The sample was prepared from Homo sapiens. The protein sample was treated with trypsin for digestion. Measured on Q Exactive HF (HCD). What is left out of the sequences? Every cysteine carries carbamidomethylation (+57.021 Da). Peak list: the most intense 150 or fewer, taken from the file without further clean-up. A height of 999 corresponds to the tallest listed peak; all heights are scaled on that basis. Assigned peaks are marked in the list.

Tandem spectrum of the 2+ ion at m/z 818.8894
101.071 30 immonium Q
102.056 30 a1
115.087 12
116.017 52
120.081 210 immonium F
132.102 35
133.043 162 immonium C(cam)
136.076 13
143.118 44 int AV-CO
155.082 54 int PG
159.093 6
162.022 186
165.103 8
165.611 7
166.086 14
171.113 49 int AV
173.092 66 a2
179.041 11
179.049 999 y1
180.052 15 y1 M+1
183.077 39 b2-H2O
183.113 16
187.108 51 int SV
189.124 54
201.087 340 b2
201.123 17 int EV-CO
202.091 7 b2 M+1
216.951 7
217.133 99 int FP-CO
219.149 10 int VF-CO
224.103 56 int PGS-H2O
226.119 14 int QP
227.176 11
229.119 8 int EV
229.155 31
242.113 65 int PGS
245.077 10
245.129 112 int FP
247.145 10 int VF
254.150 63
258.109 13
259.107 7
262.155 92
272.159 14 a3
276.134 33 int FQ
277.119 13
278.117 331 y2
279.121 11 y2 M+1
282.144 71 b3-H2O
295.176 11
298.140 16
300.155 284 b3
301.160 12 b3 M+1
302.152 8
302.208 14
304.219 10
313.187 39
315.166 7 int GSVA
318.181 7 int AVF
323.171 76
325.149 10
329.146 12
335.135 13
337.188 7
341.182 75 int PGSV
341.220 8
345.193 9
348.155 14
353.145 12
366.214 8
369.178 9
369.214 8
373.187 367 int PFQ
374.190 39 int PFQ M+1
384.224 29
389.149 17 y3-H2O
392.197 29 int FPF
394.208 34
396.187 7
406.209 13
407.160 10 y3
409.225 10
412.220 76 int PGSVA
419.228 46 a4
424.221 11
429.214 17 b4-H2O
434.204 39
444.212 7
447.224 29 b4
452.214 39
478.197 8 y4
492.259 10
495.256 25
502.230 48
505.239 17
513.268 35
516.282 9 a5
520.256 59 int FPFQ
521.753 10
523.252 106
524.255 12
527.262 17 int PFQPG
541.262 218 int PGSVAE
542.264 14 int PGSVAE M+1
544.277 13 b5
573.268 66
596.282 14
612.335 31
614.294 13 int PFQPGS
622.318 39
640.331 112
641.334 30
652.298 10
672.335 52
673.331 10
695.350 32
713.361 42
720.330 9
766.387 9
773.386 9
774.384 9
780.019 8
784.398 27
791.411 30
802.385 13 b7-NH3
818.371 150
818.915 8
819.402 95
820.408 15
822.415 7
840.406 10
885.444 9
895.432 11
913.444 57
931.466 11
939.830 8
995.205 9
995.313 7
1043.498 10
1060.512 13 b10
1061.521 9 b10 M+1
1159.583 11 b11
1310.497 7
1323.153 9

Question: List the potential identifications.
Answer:
* EAVFPFQPGSVAEVC | 0.99

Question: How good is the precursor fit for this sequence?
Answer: The calculated m/z equals 818.8874; accordingly, the error equals +2.4 ppm.